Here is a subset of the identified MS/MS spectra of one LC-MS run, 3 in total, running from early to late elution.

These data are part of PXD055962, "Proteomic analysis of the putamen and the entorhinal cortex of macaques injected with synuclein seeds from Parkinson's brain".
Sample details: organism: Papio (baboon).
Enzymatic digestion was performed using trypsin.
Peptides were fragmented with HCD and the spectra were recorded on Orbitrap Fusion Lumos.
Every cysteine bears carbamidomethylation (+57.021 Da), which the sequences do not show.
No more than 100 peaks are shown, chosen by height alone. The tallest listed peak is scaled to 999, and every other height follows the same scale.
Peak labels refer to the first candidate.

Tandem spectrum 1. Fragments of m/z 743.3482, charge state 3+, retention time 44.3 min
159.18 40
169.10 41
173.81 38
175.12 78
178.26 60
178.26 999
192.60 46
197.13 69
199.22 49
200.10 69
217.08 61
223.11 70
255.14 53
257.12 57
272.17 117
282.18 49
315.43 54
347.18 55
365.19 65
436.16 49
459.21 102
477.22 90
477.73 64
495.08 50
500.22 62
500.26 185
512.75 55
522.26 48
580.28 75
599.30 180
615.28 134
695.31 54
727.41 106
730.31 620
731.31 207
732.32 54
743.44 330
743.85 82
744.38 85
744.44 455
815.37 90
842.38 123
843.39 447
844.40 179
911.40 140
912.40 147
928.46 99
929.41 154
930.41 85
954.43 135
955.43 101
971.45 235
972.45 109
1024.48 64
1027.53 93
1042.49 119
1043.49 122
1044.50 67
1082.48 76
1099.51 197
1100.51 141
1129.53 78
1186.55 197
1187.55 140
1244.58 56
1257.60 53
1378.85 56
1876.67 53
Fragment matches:
175.12	y1
272.17	y2
500.26	y4
615.28	y5
730.31	y6
843.39	y7
971.45	y8
1099.51	y10
365.19	b3
580.28	b5
695.31	b6
842.38	b7
929.41	b8
1042.49	b9
1129.53	b10
1186.55	b11
255.14	y2-17
954.43	y8-17
477.22	y8-18^2
1082.48	y10-17
347.18	b3-18
911.40	b8-18
1024.48	b9-18
512.75	b9-18^2
200.10	internal AQ
257.12	internal GAQ
477.73	y8-18^2 13C
731.31	y6 13C
732.32	y6 13C2
844.40	y7 13C
912.40	b8-18 13C
930.41	b8 13C
955.43	y8-17 13C
972.45	y8 13C
1043.49	b9 13C
1044.50	b9 13C2
1100.51	y10 13C
1187.55	b11 13C
Putative peptide: NLHQSN(+0.98)FSLSGAQIDDNNPR
Estimated confidence: very strong, 98%
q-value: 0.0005 | Stretches of unproven order: N1-H3, Q4-S5

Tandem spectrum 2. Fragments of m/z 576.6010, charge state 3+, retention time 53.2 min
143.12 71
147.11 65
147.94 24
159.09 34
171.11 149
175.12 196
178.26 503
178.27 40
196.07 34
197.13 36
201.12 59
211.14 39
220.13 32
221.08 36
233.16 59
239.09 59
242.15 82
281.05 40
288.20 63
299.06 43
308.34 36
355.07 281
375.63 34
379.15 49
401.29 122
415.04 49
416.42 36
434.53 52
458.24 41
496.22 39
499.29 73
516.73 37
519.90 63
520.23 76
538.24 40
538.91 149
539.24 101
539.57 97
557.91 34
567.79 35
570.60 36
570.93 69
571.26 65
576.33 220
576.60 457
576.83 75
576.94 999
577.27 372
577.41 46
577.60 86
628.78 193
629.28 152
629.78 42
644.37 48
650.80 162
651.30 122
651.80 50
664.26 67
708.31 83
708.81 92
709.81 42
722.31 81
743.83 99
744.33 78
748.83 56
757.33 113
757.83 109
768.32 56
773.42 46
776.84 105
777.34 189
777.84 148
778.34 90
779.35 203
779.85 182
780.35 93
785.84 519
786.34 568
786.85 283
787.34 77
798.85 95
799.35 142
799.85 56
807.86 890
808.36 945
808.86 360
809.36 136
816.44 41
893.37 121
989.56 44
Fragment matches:
175.12	y1
288.20	y2
401.29	y3
644.37	y5
773.42	y6
708.31	y11^2
743.83	y12^2
496.22	y12^3
779.35	y13^2
519.90	y13^3
807.86	y14^2
538.91	y14^3
171.11	b2
242.15	b3
499.29	y4-17
798.85	y14-18^2
799.35	y14-17^2
143.12	a2
570.60	precursor-18^3
570.93	precursor-17^3
576.60	precursor^3
520.23	y13^3 13C
539.24	y14^3 13C
539.57	y14^3 13C2
571.26	precursor-17^3 13C
708.81	y11^2 13C
744.33	y12^2 13C
779.85	y13^2 13C
780.35	y13^2 13C2
799.85	y14-17^2 13C
808.36	y14^2 13C
808.86	y14^2 13C2
809.36	y14^2 13C3
Putative peptide: IGAADYQPTEQDILR + a calcium ion in place of two protons (+37.947 Da) (site open)
Estimated confidence: strong, 90%

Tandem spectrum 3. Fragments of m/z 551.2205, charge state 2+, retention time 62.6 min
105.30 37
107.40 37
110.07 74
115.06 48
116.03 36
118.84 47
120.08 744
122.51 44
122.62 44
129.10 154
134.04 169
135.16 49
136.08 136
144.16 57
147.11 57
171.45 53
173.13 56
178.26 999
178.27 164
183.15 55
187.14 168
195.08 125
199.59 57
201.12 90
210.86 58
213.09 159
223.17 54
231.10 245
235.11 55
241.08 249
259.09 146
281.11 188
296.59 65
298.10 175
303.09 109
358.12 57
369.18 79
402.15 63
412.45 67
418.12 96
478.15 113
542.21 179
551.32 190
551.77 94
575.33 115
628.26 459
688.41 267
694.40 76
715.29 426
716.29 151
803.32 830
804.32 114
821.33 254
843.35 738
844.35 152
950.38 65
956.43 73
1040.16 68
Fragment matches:
134.04	y1
281.11	y2
418.12	y3
628.26	y5
715.29	y6
843.35	y8
259.09	b2
821.33	b8
116.03	y1-18
241.08	b2-18
298.10	b3-18
803.32	b8-18
950.38	b9-18
231.10	a2
120.08	imm. F
716.29	y6 13C
804.32	b8-18 13C
844.35	y8 13C
Putative peptide: EEGASPLDFD with a sodium ion in place of a proton (+21.982 Da) (unlocalised)
Estimated confidence: strong, 90%